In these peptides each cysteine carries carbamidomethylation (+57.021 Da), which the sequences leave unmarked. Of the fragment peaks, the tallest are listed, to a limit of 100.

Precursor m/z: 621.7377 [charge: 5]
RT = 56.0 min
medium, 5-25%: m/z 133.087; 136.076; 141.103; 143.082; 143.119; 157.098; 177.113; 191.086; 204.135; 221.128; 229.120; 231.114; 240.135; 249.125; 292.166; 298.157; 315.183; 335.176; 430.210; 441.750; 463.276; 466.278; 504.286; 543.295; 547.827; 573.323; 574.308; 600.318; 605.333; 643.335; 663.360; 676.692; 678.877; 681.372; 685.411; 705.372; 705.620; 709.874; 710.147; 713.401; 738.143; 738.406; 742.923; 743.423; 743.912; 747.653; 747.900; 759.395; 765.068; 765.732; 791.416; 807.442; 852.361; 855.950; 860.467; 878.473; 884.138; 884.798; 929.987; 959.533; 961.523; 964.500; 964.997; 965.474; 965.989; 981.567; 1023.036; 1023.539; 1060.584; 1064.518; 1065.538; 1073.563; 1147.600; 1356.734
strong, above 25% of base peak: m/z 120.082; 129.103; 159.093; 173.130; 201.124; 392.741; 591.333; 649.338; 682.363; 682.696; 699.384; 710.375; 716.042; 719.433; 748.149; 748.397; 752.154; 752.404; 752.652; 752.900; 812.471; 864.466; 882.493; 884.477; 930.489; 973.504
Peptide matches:
- VGLWKDIFTVSMNEKFDLVYKQKMGK, probability 0.99
Mods: none | Precursor error: +9.1 ppm | Protein: Sulfotransferase 4A1 (SULT4A1, Q9BR01)
Marked peaks: y2 +GK (204.135); y3 +M (335.176); y4 +K (463.276); y5 +Q (591.333); y6 +K (719.433); y7 +Y (882.493); y7++ (441.750); y8 +V (981.567); y9++ +L (547.827); y11 +FD (1356.734); y11++ (678.877); y12++ +K (742.923); y13++ +E (807.442); y14++ +N (864.466); y15++ +M (929.987); y16++ +S (973.504); y16+++ (649.338); y17++ +V (1023.036); y17+++ (682.363); y18++ +T (1073.563); y18+++ (716.042); y19+++ +F (765.068); b2 +VG (157.098); b6 (699.384); b7 +I (812.471); b8 +F (959.533); b9 +T (1060.584); y5-NH3 (574.308); y14-NH3++ (855.950); y16-H2O++ (964.500); y16-NH3++ (964.997); b6-H2O (681.372); a2 (129.103); internal-TV-CO (173.130); internal-TV (201.124); internal-FT-CO (221.128); internal-DI (229.120); internal-FT-H2O (231.114); internal-FT (249.125); internal-YK (292.166); internal-WK (315.183); internal-WKD (430.210); internal-KDIF (504.286); internal-LWKD (543.295); immonium F (120.082); immonium Y (136.076); immonium W (159.093); y17+++ isotope (682.696); y12++ isotope (743.423); y15++ isotope (930.489); y17++ isotope (1023.539)

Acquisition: Sample organism: Homo sapiens. Protease for the digest: trypsin. How were the ions fragmented? By HCD.